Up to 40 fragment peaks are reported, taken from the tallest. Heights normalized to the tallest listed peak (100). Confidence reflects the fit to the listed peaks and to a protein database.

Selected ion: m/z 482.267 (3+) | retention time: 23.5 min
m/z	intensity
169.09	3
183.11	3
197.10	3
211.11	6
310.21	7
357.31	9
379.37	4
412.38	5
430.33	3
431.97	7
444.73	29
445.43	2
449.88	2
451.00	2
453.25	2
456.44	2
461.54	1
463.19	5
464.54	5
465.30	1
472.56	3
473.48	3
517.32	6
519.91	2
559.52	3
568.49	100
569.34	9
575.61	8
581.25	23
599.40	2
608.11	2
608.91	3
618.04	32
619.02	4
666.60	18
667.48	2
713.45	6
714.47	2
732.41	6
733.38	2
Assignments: 430.33 y4, 517.32 y5, 713.45 y7, 357.31 y7^2, 519.91 y10^2, 568.49 y11^2, 618.04 y12^2, 666.60 y13^2, 444.73 y13^3, 211.11 b2, 310.21 b3, 732.41 b7, 183.11 a2, 733.38 b7 isotope
Leading candidate: LPVPSTHPVSPGTR (very strong)
PTMs: none; Formula: C64H105N19O19; Monoisotopic mass: 1443.7834 Da; Backbone bonds with an ion: 7 of 13; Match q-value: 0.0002; Species: Mycobacterium tuberculosis; Precursor neutral mass: 1443.779 Da

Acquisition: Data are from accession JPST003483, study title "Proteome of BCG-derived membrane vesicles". Origin (species): Mycobacterium tuberculosis variant bovis BCG. Sample conditions: strain: BCG; material: membrane vesicles; extract: SDS-PAGE in-gel tryptic digest. enzyme=trypsin. These spectra were measured on LTQ Orbitrap Velos Pro. Fragment m/z values are accurate only to about 0.5.